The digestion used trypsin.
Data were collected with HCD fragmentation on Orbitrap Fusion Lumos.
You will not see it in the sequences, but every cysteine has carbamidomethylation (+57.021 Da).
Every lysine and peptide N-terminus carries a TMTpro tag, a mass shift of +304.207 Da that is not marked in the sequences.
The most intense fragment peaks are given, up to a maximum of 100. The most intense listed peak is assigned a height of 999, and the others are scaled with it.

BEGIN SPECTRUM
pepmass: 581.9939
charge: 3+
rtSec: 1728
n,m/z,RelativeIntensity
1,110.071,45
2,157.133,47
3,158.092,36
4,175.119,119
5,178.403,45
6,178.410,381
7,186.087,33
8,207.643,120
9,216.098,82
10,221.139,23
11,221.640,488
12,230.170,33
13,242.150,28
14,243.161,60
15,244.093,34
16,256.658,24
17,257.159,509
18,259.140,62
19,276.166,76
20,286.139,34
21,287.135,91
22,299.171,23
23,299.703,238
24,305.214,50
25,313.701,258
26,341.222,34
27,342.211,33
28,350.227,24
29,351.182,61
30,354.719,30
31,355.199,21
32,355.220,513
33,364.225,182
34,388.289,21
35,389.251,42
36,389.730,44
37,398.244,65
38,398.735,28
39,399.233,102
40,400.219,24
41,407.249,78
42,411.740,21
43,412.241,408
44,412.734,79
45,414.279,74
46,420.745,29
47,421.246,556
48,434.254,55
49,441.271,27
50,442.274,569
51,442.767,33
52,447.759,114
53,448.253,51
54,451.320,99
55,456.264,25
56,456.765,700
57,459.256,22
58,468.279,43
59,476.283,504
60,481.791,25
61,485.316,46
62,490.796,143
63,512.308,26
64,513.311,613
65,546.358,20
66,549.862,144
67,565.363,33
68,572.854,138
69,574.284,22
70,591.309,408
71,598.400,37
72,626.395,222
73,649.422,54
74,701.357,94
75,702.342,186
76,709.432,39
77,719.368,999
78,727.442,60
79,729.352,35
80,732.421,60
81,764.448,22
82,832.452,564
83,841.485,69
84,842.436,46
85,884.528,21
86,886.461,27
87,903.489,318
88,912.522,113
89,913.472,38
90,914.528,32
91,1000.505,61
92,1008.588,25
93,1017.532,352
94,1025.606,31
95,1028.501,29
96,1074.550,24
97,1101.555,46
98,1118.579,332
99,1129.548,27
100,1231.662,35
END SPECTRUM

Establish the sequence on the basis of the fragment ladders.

Precursor m/z 581.9939, charge 3+, neutral mass 1742.960 Da.

y-ion ladder, read starting at the C-terminus, from H2O plus a proton (19.018):
y1 175.119: +156.101 = R
y2 276.166: +101.047 = T
y3 389.251: +113.085 = L/I
y4 476.283: +87.032 = S
y5 591.309: +115.026 = D
y6 719.368: +128.059 = Q
y7 832.452: +113.084 = L/I
y8 903.489: +71.037 = A
y9 1017.532: +114.043 = N
y10 1118.579: +101.047 = T
y11 1231.662: +113.083 = L/I
Mass difference, last y ion to MH+: 512.31 = a gap, perhaps A + H, after taking off the terminal +304.21

b series, read from the N-terminus, beginning at a proton (1.007):
b1 442.274: +441.267 = H with the terminal +304.21
b2 513.311: +71.037 = A
b3 626.395: +113.084 = L/I
b4 727.442: +101.047 = T
b5 841.485: +114.043 = N
b6 912.522: +71.037 = A
b7 1025.606: +113.084 = L/I

Calculated mass 1742.960 Da; matched peptide HALTNAIQDSLTR. The ladders do not distinguish L from I.

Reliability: 99%
Fragment ions: [(110.07, "immonium H"), (158.09, "y1-NH3"), (175.12, "y1"), (186.09, "internal NA"), (216.10, "internal TN"), (221.64, "b1²⁺"), (242.15, "internal IQ"), (244.09, "internal QD"), (257.16, "b2²⁺"), (259.14, "y2-NH3"), (276.17, "y2"), (287.14, "internal TNA"), (299.17, "internal NAI"), (305.21, "whole tag"), (313.70, "b3²⁺"), (351.18, "y6-H2O²⁺"), (355.22, "b4-H2O²⁺"), (364.23, "b4²⁺"), (389.25, "y3"), (400.22, "internal ALTN"), (412.24, "b5-H2O²⁺"), (412.73, "b5-NH3²⁺"), (414.28, "a1"), (421.25, "b5²⁺"), (442.27, "b1"), (447.76, "b6-H2O²⁺"), (448.25, "b6-NH3²⁺"), (456.77, "b6²⁺"), (459.26, "y4-NH3"), (476.28, "y4"), (485.32, "a2"), (513.31, "b2"), (574.28, "y5-NH3"), (591.31, "y5"), (598.40, "a3"), (626.40, "b3"), (701.36, "y6-H2O"), (702.34, "y6-NH3"), (709.43, "b4-H2O"), (719.37, "y6"), (727.44, "b4"), (832.45, "y7"), (841.49, "b5"), (884.53, "a6"), (886.46, "y8-NH3"), (903.49, "y8"), (912.52, "b6"), (1000.51, "y9-NH3"), (1008.59, "b7-NH3"), (1017.53, "y9"), (1025.61, "b7"), (1101.56, "y10-NH3"), (1118.58, "y10"), (1231.66, "y11")]